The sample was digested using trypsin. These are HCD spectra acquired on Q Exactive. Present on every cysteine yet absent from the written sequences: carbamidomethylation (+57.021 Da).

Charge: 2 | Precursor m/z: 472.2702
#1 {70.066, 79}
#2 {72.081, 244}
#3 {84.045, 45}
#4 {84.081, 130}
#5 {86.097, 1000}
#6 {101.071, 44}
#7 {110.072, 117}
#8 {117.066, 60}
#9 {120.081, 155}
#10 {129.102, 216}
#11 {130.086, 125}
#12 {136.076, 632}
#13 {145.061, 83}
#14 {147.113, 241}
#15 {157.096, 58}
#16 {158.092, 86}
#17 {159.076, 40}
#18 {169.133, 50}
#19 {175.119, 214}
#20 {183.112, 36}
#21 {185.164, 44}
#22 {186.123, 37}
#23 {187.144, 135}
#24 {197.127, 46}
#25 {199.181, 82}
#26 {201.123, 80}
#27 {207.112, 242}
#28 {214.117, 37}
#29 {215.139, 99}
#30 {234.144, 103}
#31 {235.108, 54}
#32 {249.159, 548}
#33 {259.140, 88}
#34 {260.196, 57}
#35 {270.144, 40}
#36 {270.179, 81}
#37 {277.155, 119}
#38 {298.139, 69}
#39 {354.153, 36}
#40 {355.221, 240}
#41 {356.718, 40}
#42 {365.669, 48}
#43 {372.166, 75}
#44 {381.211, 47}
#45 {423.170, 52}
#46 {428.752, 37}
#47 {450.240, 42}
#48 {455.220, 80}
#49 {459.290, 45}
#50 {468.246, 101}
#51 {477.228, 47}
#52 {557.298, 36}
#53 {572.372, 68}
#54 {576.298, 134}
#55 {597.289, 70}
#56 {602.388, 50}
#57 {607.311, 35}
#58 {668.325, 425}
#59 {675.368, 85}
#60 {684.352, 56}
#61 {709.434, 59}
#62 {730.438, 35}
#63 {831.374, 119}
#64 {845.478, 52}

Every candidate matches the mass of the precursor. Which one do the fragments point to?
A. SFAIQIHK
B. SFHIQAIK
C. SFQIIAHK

Candidate B. Matches (b and y ions) = 5 for A, 10 for B and 5 for C.

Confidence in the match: very strong, 99%
Matched peaks: 86.097 [immonium L/I]; 207.112 [a2]; 147.113 [y1]; 355.221 [y6²⁺]; 129.102 [y1-H2O]; 120.081 [immonium F]; 84.081 [immonium K-NH3]; 130.086 [y1-NH3]; 110.072 [immonium H]; 372.166 [b3]; 572.372 [y5]; 709.434 [y6]; 260.196 [y2]; 684.352 [b6]; 235.108 [b2]; 84.045 [immonium Q-NH3]; 459.290 [y4]; 101.071 [immonium Q]; 428.752 [y7²⁺]; 354.153 [b3-H2O]
Looks chimeric with: LYAESFSK, 2+, precursor 472.74. Ions: 234.144 [y2]; 277.155 [b2]; 381.211 [y3]; 468.246 [y4]; 597.289 [y5]; 668.325 [y6]